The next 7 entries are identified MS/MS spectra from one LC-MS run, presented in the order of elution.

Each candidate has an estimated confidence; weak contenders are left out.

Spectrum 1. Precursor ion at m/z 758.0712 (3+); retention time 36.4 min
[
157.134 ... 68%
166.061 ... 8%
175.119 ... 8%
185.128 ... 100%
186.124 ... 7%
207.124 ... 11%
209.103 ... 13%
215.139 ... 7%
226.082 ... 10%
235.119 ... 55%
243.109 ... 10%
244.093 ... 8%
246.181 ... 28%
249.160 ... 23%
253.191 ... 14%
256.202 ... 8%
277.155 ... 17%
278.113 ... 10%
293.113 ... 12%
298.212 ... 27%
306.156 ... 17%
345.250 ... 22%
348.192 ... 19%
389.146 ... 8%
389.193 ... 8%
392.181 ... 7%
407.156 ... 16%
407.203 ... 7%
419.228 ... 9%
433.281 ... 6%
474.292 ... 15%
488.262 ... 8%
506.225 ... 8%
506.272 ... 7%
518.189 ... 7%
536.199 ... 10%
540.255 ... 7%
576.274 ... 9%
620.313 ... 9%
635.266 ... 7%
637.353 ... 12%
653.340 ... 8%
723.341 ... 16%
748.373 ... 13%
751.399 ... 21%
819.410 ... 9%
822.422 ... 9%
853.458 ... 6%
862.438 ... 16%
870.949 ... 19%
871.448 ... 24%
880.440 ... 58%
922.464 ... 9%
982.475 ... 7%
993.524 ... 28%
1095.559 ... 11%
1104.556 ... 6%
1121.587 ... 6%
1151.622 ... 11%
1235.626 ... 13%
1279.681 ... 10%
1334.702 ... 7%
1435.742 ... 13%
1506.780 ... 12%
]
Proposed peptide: LALYAPHATVNQIENYEVVK [99%]
PTMs: none
Theoretical neutral mass: 2271.1899 Da
Bonds covered: 16 of 19
Protein: Aspartate carbamoyltransferase regulatory chain (pyrI, B6EMC2)
Explained peaks:
[
157.134 ... 68% a2
166.061 ... 8% unknown
175.119 ... 8% unknown
185.128 ... 100% b2
186.124 ... 7% unknown
207.124 ... 11% int(PH-CO)
209.103 ... 13% int(HA)
215.139 ... 7% unknown
226.082 ... 10% int(EN-H2O)
235.119 ... 55% int(PH)
243.109 ... 10% int(NQ)
244.093 ... 8% int(EN)
246.181 ... 28% y2
249.160 ... 23% int(LY-CO)
253.191 ... 14% unknown
256.202 ... 8% unknown
277.155 ... 17% int(LY)
278.113 ... 10% int(NY)
293.113 ... 12% int(YE)
298.212 ... 27% b3
306.156 ... 17% int(APH)
345.250 ... 22% y3
348.192 ... 19% int(ALY)
389.146 ... 8% int(ENY-H2O)
389.193 ... 8% unknown
392.181 ... 7% int(YEV)
407.156 ... 16% int(ENY)
407.203 ... 7% int(PHAT)
419.228 ... 9% int(ALYA)
433.281 ... 6% unknown
474.292 ... 15% y4
488.262 ... 8% y8-H2O 2+
506.225 ... 8% int(NYEV)
506.272 ... 7% int(PHATV)
518.189 ... 7% unknown
536.199 ... 10% int(ENYE)
540.255 ... 7% unknown
576.274 ... 9% unknown
620.313 ... 9% int(PHATVN)
635.266 ... 7% unknown
637.353 ... 12% y5
653.340 ... 8% unknown
723.341 ... 16% unknown
748.373 ... 13% unknown
751.399 ... 21% y6
819.410 ... 9% unknown
822.422 ... 9% y14 2+
853.458 ... 6% unknown
862.438 ... 16% y7-H2O
870.949 ... 19% y15 2+
871.448 ... 24% y15 2+ M+1
880.440 ... 58% y7
922.464 ... 9% unknown
982.475 ... 7% unknown
993.524 ... 28% y8
1095.559 ... 11% unknown
1104.556 ... 6% y9-NH3
1121.587 ... 6% y9
1151.622 ... 11% b11
1235.626 ... 13% y10
1279.681 ... 10% b12
1334.702 ... 7% y11
1435.742 ... 13% y12
1506.780 ... 12% y13
]

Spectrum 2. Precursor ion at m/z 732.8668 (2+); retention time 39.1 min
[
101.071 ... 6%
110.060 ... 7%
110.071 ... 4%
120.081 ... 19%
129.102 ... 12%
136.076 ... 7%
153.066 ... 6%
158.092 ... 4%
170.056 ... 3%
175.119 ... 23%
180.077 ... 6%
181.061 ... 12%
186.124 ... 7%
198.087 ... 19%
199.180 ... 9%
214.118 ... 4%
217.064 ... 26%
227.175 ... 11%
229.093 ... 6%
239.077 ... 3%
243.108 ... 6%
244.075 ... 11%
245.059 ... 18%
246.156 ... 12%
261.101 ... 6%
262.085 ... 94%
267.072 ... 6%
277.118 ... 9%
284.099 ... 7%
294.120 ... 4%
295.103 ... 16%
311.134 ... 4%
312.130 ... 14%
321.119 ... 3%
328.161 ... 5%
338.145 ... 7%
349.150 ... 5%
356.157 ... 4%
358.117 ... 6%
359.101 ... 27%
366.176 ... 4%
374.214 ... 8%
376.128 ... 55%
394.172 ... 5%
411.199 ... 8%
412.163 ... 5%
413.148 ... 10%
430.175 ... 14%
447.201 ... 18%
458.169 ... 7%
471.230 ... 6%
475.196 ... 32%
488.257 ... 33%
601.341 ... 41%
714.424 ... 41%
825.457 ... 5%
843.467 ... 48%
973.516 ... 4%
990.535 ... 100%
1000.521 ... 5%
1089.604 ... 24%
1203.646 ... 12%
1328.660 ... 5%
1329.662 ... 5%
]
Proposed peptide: M(ox)NNVFEIINQAR [99%]
PTMs: oxidation on M1
Theoretical neutral mass: 1463.7191 Da
Bonds covered: 10 of 11
Protein: Pole-localizer protein TmaR (tmaR, B6ERM4)
Explained peaks:
[
101.071 ... 6% immonium Q
110.060 ... 7% unknown
110.071 ... 4% unknown
120.081 ... 19% immonium F
129.102 ... 12% unknown
136.076 ... 7% unknown
153.066 ... 6% unknown
158.092 ... 4% y1-NH3
170.056 ... 3% unknown
175.119 ... 23% y1
180.077 ... 6% unknown
181.061 ... 12% unknown
186.124 ... 7% int(NV-CO)
198.087 ... 19% b2-CH4SO
199.180 ... 9% int(II-CO)
214.118 ... 4% int(NV)
217.064 ... 26% unknown
227.175 ... 11% int(II)
229.093 ... 6% int(NN)
239.077 ... 3% unknown
243.108 ... 6% int(NQ)
244.075 ... 11% b2-H2O
245.059 ... 18% b2-NH3
246.156 ... 12% y2
261.101 ... 6% unknown
262.085 ... 94% b2
267.072 ... 6% unknown
277.118 ... 9% int(FE)
284.099 ... 7% unknown
294.120 ... 4% unknown
295.103 ... 16% unknown
311.134 ... 4% unknown
312.130 ... 14% b3-CH4SO
321.119 ... 3% unknown
328.161 ... 5% int(NNV)
338.145 ... 7% unknown
349.150 ... 5% unknown
356.157 ... 4% unknown
358.117 ... 6% b3-H2O
359.101 ... 27% b3-NH3
366.176 ... 4% unknown
374.214 ... 8% y3
376.128 ... 55% b3
394.172 ... 5% unknown
411.199 ... 8% b4-CH4SO
412.163 ... 5% unknown
413.148 ... 10% unknown
430.175 ... 14% unknown
447.201 ... 18% a4
458.169 ... 7% b4-NH3
471.230 ... 6% y4-NH3
475.196 ... 32% b4
488.257 ... 33% y4
601.341 ... 41% y5
714.424 ... 41% y6
825.457 ... 5% y7-H2O
843.467 ... 48% y7
973.516 ... 4% y8-NH3
990.535 ... 100% y8
1000.521 ... 5% unknown
1089.604 ... 24% y9
1203.646 ... 12% y10
1328.660 ... 5% unknown
1329.662 ... 5% unknown
]

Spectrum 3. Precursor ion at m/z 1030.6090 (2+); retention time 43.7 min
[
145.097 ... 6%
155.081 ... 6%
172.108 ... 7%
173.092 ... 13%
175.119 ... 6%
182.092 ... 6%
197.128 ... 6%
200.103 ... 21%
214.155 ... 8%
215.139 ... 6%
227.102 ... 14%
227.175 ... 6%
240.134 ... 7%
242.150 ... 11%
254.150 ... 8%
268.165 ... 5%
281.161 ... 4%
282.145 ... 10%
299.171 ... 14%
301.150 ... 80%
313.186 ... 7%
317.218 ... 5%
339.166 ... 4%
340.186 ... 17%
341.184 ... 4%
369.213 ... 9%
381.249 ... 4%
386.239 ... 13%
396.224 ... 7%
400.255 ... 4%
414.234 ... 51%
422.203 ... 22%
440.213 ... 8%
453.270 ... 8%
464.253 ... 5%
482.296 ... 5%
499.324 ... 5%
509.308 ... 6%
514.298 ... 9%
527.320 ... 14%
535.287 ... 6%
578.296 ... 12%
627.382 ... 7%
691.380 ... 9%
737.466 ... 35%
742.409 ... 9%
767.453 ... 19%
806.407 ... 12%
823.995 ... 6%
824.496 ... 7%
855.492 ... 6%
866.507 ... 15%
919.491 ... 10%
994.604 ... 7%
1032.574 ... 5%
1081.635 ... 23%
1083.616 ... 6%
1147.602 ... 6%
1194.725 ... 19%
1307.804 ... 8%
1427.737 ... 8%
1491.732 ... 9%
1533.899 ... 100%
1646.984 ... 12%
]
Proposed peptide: TAQILPEIISKEPLGPVVR [99%]
PTMs: none
Theoretical neutral mass: 2059.2041 Da
Bonds covered: 10 of 18
Protein: General L-amino acid-binding periplasmic protein (aapJ, B6EHS9)
Explained peaks:
[
145.097 ... 6% a2
155.081 ... 6% b2-H2O
172.108 ... 7% unknown
173.092 ... 13% b2
175.119 ... 6% y1
182.092 ... 6% unknown
197.128 ... 6% int(PV)
200.103 ... 21% unknown
214.155 ... 8% int(QI-CO)
215.139 ... 6% unknown
227.102 ... 14% int(PE)
227.175 ... 6% int(IL)
240.134 ... 7% unknown
242.150 ... 11% int(QI)
254.150 ... 8% int(GPV)
268.165 ... 5% int(PLG)
281.161 ... 4% unknown
282.145 ... 10% unknown
299.171 ... 14% unknown
301.150 ... 80% b3
313.186 ... 7% int(AQI)
317.218 ... 5% unknown
339.166 ... 4% unknown
340.186 ... 17% int(LPE)
341.184 ... 4% unknown
369.213 ... 9% unknown
381.249 ... 4% unknown
386.239 ... 13% a4
396.224 ... 7% b4-H2O
400.255 ... 4% unknown
414.234 ... 51% b4
422.203 ... 22% unknown
440.213 ... 8% unknown
453.270 ... 8% int(ILPE)
464.253 ... 5% unknown
482.296 ... 5% unknown
499.324 ... 5% a5
509.308 ... 6% b5-H2O
514.298 ... 9% unknown
527.320 ... 14% b5
535.287 ... 6% unknown
578.296 ... 12% unknown
627.382 ... 7% unknown
691.380 ... 9% unknown
737.466 ... 35% y7
742.409 ... 9% unknown
767.453 ... 19% b14 2+
806.407 ... 12% unknown
823.995 ... 6% y15 2+
824.496 ... 7% y15 2+ M+1
855.492 ... 6% unknown
866.507 ... 15% unknown
919.491 ... 10% unknown
994.604 ... 7% y9
1032.574 ... 5% unknown
1081.635 ... 23% y10
1083.616 ... 6% unknown
1147.602 ... 6% unknown
1194.725 ... 19% unknown
1307.804 ... 8% y12
1427.737 ... 8% unknown
1491.732 ... 9% unknown
1533.899 ... 100% b14
1646.984 ... 12% y15
]
Further peaks fit a co-eluting peptide: QAVGTLSEQDIIDINM(ox)GLK, 2+, precursor 1031.03. Ions: 200.10 is b2; 299.17 is b3; 317.22 is y3; 464.25 is y4; 578.30 is y5; 691.38 is y6; 806.41 is y7; 919.49 is y8; 1032.57 is y9; 1147.60 is y10; 1491.73 is y13

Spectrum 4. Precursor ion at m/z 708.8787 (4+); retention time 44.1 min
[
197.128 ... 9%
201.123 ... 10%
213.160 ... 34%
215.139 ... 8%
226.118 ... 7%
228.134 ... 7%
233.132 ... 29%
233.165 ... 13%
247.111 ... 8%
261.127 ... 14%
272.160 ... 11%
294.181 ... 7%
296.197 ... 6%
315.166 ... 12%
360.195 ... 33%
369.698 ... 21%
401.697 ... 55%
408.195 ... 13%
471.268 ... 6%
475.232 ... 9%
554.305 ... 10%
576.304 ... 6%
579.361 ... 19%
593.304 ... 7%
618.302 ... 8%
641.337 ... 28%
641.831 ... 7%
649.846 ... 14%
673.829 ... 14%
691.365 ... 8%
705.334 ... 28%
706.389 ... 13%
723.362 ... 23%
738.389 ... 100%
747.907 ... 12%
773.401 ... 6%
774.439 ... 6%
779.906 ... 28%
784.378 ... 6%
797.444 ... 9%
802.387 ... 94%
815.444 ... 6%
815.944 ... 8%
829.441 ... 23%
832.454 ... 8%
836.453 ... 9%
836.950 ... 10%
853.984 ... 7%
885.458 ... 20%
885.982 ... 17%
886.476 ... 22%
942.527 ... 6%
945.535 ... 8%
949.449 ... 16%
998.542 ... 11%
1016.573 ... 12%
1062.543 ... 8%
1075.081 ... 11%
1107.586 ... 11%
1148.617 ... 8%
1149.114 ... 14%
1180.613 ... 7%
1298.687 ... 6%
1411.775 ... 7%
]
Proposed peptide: LVM(ox)LFTNTHTIRDVILFPSM(ox)RPQA [99%]
PTMs: oxidation on M3 and oxidation on M20
Theoretical neutral mass: 2831.4826 Da
Bonds covered: 13 of 23
Protein: Lysine--tRNA ligase (lysS, B6EMX2)
Explained peaks:
[
197.128 ... 9% int(TI-H2O)
201.123 ... 10% unknown
213.160 ... 34% b2
215.139 ... 8% int(TI)
226.118 ... 7% int(PQ)
228.134 ... 7% unknown
233.132 ... 29% int(M(ox)L-CO)
233.165 ... 13% unknown
247.111 ... 8% int(VM(ox))
261.127 ... 14% int(M(ox)L)
272.160 ... 11% unknown
294.181 ... 7% unknown
296.197 ... 6% b3-CH4SO
315.166 ... 12% y3
360.195 ... 33% b3
369.698 ... 21% y7-CH4SO 2+
401.697 ... 55% y7 2+
408.195 ... 13% int(M(ox)LF)
471.268 ... 6% y4
475.232 ... 9% y8 2+
554.305 ... 10% y5-CH4SO
576.304 ... 6% unknown
579.361 ... 19% unknown
593.304 ... 7% unknown
618.302 ... 8% y5
641.337 ... 28% y6-CH4SO
641.831 ... 7% unknown
649.846 ... 14% unknown
673.829 ... 14% unknown
691.365 ... 8% unknown
705.334 ... 28% y6
706.389 ... 13% unknown
723.362 ... 23% unknown
738.389 ... 100% y19 3+
747.907 ... 12% unknown
773.401 ... 6% unknown
774.439 ... 6% unknown
779.906 ... 28% b13 2+
784.378 ... 6% y7-H2O
797.444 ... 9% unknown
802.387 ... 94% y7
815.444 ... 6% unknown
815.944 ... 8% unknown
829.441 ... 23% b14 2+
832.454 ... 8% unknown
836.453 ... 9% unknown
836.950 ... 10% unknown
853.984 ... 7% unknown
885.458 ... 20% y8-CH4SO
885.982 ... 17% b15 2+
886.476 ... 22% b15 2+ M+1
942.527 ... 6% b16 2+
945.535 ... 8% unknown
949.449 ... 16% y8
998.542 ... 11% y9-CH4SO
1016.573 ... 12% unknown
1062.543 ... 8% y9
1075.081 ... 11% unknown
1107.586 ... 11% unknown
1148.617 ... 8% y20-CH4SO 2+
1149.114 ... 14% y20-CH4SO 2+ M+1
1180.613 ... 7% y20 2+
1298.687 ... 6% unknown
1411.775 ... 7% unknown
]

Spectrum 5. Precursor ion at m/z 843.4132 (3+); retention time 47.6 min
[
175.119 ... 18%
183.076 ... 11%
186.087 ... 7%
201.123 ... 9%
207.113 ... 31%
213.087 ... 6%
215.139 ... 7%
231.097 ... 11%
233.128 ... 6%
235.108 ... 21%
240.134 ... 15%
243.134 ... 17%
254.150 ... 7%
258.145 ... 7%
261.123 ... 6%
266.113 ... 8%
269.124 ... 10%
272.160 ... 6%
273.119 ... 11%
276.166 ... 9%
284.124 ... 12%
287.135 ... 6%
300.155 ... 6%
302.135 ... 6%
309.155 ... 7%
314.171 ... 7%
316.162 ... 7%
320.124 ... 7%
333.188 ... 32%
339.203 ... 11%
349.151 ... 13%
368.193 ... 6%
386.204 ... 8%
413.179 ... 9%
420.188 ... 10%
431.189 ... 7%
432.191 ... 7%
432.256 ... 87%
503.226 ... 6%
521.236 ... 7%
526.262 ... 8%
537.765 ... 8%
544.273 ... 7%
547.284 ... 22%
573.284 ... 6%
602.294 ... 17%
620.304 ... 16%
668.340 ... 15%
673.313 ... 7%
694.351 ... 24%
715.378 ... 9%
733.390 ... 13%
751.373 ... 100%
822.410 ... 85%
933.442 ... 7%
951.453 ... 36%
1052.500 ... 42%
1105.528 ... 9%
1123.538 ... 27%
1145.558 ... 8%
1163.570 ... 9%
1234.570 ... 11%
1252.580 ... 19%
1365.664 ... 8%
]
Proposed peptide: AYGQTVISANSALEATEAGFDVGTR [99%]
PTMs: none
Theoretical neutral mass: 2527.2191 Da
Bonds covered: 18 of 24
Protein: Outer membrane protein TolC (tolC, B6ELZ6)
Explained peaks:
[
175.119 ... 18% y1
183.076 ... 11% unknown
186.087 ... 7% int(GQ)
201.123 ... 9% int(TV)
207.113 ... 31% a2
213.087 ... 6% int(TE-H2O)
215.139 ... 7% int(LE-CO)
231.097 ... 11% int(TE)
233.128 ... 6% unknown
235.108 ... 21% b2
240.134 ... 15% int(VGT-H2O)
243.134 ... 17% int(LE)
254.150 ... 7% int(ISA-H2O)
258.145 ... 7% int(VGT)
261.123 ... 6% unknown
266.113 ... 8% unknown
269.124 ... 10% int(GQT-H2O)
272.160 ... 6% int(ISA)
273.119 ... 11% int(SAN)
276.166 ... 9% y2
284.124 ... 12% int(EAT-H2O)
287.135 ... 6% int(GQT)
300.155 ... 6% unknown
302.135 ... 6% int(EAT)
309.155 ... 7% unknown
314.171 ... 7% int(ALE)
316.162 ... 7% y3-NH3
320.124 ... 7% int(GFD)
333.188 ... 32% y3
339.203 ... 11% unknown
349.151 ... 13% int(YGQ)
368.193 ... 6% unknown
386.204 ... 8% int(GQTV)
413.179 ... 9% unknown
420.188 ... 10% b4
431.189 ... 7% unknown
432.191 ... 7% unknown
432.256 ... 87% y4
503.226 ... 6% b5-H2O
521.236 ... 7% b5
526.262 ... 8% unknown
537.765 ... 8% unknown
544.273 ... 7% unknown
547.284 ... 22% y5
573.284 ... 6% unknown
602.294 ... 17% b6-H2O
620.304 ... 16% b6
668.340 ... 15% unknown
673.313 ... 7% unknown
694.351 ... 24% y6
715.378 ... 9% b7-H2O
733.390 ... 13% b7
751.373 ... 100% y7
822.410 ... 85% y8
933.442 ... 7% y9-H2O
951.453 ... 36% y9
1052.500 ... 42% y10
1105.528 ... 9% y11-H2O
1123.538 ... 27% y11
1145.558 ... 8% b12-H2O
1163.570 ... 9% b12
1234.570 ... 11% y12-H2O
1252.580 ... 19% y12
1365.664 ... 8% y13
]

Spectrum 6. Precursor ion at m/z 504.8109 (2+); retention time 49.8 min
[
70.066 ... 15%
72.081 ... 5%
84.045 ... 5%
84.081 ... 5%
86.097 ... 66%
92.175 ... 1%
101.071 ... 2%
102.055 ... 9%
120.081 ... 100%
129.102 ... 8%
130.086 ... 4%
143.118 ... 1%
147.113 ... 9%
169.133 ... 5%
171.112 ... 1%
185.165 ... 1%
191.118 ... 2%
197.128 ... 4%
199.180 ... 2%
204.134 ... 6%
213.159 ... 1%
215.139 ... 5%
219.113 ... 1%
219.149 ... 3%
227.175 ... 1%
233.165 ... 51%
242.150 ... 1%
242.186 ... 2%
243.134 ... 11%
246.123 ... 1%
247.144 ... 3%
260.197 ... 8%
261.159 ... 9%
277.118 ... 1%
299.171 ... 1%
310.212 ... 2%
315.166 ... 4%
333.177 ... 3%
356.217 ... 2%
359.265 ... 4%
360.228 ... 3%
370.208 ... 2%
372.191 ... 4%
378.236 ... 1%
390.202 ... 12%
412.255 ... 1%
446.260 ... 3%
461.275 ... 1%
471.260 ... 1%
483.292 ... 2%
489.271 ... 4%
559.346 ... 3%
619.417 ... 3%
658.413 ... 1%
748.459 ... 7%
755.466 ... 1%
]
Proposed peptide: FIEIFVLK [99%]
PTMs: none
Theoretical neutral mass: 1007.6056 Da
Bonds covered: 5 of 7
Protein: 23S rRNA (guanosine-2'-O-)-methyltransferase RlmB (rlmB, B6EMP7)
Explained peaks:
[
70.066 ... 15% unknown
72.081 ... 5% immonium V
84.045 ... 5% immonium E-H2O
84.081 ... 5% immonium K-NH3
86.097 ... 66% immonium L/I
92.175 ... 1% unknown
101.071 ... 2% unknown
102.055 ... 9% immonium E
120.081 ... 100% immonium F
129.102 ... 8% y1-H2O
130.086 ... 4% y1-NH3
143.118 ... 1% unknown
147.113 ... 9% y1
169.133 ... 5% unknown
171.112 ... 1% unknown
185.165 ... 1% int(VL-CO)
191.118 ... 2% unknown
197.128 ... 4% unknown
199.180 ... 2% unknown
204.134 ... 6% unknown
213.159 ... 1% int(VL)
215.139 ... 5% int(IE-CO)
219.113 ... 1% unknown
219.149 ... 3% int(FV-CO)
227.175 ... 1% unknown
233.165 ... 51% a2
242.150 ... 1% unknown
242.186 ... 2% y2-H2O
243.134 ... 11% int(IE)
246.123 ... 1% unknown
247.144 ... 3% int(FV)
260.197 ... 8% y2
261.159 ... 9% b2
277.118 ... 1% unknown
299.171 ... 1% unknown
310.212 ... 2% y5 2+
315.166 ... 4% unknown
333.177 ... 3% unknown
356.217 ... 2% int(IEI)
359.265 ... 4% y3
360.228 ... 3% int(IFV)
370.208 ... 2% unknown
372.191 ... 4% b3-H2O
378.236 ... 1% unknown
390.202 ... 12% b3
412.255 ... 1% unknown
446.260 ... 3% unknown
461.275 ... 1% unknown
471.260 ... 1% unknown
483.292 ... 2% unknown
489.271 ... 4% int(EIFV)
559.346 ... 3% unknown
619.417 ... 3% y5
658.413 ... 1% unknown
748.459 ... 7% y6
755.466 ... 1% unknown
]
Further peaks fit a co-eluting peptide: LGIQAFEPVLIEGK, 3+, precursor 505.29. Ions: 171.11 is b2; 204.13 is y2; 333.18 is y3; 412.26 is b4; 446.26 is y4; 483.29 is b5; 559.35 is y5; 658.41 is y6; 755.47 is y7

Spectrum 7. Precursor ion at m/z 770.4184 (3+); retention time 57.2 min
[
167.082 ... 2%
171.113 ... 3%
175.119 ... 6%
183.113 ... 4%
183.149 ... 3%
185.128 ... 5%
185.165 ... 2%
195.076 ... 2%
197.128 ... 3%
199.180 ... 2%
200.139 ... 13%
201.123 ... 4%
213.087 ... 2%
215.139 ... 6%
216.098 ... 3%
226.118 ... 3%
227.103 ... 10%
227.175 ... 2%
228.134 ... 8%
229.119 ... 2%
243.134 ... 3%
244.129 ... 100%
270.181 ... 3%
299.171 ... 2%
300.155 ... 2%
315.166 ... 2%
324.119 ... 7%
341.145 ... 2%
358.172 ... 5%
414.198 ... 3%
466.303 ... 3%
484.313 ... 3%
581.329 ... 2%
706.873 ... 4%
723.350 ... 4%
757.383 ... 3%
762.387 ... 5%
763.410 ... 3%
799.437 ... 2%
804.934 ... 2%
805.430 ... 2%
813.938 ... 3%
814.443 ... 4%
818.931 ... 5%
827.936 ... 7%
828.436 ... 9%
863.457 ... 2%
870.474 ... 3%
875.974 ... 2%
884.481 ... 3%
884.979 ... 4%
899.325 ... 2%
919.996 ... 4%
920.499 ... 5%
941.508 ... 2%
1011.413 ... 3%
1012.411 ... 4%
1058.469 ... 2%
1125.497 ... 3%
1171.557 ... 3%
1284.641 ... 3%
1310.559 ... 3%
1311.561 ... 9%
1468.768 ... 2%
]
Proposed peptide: ELKLDDAIQRTEELIALNPQ [90%]
PTMs: none
Theoretical neutral mass: 2308.2274 Da
Bonds covered: 8 of 19
Protein: Outer membrane protein assembly factor BamD (bamD, B6EGD3)
Explained peaks:
[
167.082 ... 2% unknown
171.113 ... 3% unknown
175.119 ... 6% unknown
183.113 ... 4% unknown
183.149 ... 3% unknown
185.128 ... 5% int(AI)
185.165 ... 2% unknown
195.076 ... 2% unknown
197.128 ... 3% unknown
199.180 ... 2% int(LI-CO)
200.139 ... 13% int(LN-CO)
201.123 ... 4% int(LD-CO)
213.087 ... 2% unknown
215.139 ... 6% a2
216.098 ... 3% unknown
226.118 ... 3% y2-H2O
227.103 ... 10% y2-NH3
227.175 ... 2% int(LI)
228.134 ... 8% int(LN)
229.119 ... 2% int(LD)
243.134 ... 3% b2
244.129 ... 100% y2
270.181 ... 3% unknown
299.171 ... 2% int(ALN)
300.155 ... 2% int(DAI)
315.166 ... 2% unknown
324.119 ... 7% unknown
341.145 ... 2% y3-NH3
358.172 ... 5% y3
414.198 ... 3% unknown
466.303 ... 3% b4-H2O
484.313 ... 3% b4
581.329 ... 2% b5-H2O
706.873 ... 4% b12 2+
723.350 ... 4% unknown
757.383 ... 3% unknown
762.387 ... 5% b13-H2O 2+
763.410 ... 3% unknown
799.437 ... 2% unknown
804.934 ... 2% unknown
805.430 ... 2% unknown
813.938 ... 3% unknown
814.443 ... 4% unknown
818.931 ... 5% b14-H2O 2+
827.936 ... 7% b14 2+
828.436 ... 9% b14 2+ M+1
863.457 ... 2% unknown
870.474 ... 3% unknown
875.974 ... 2% unknown
884.481 ... 3% b15 2+
884.979 ... 4% b15 2+ M+1
899.325 ... 2% unknown
919.996 ... 4% b16 2+
920.499 ... 5% b16 2+ M+1
941.508 ... 2% unknown
1011.413 ... 3% unknown
1012.411 ... 4% unknown
1058.469 ... 2% unknown
1125.497 ... 3% unknown
1171.557 ... 3% unknown
1284.641 ... 3% unknown
1310.559 ... 3% unknown
1311.561 ... 9% unknown
1468.768 ... 2% unknown
]

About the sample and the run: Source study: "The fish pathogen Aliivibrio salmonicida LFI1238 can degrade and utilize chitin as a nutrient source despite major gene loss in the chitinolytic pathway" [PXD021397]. The sample is from Aliivibrio salmonicida LFI1238. The sample: strain: LFI1238; medium: minimal medium with 1% beta-chitin as sole carbon source; time: mid-exponential phase. The protease here was trypsin. Which instrument and fragmentation? Q Exactive and HCD.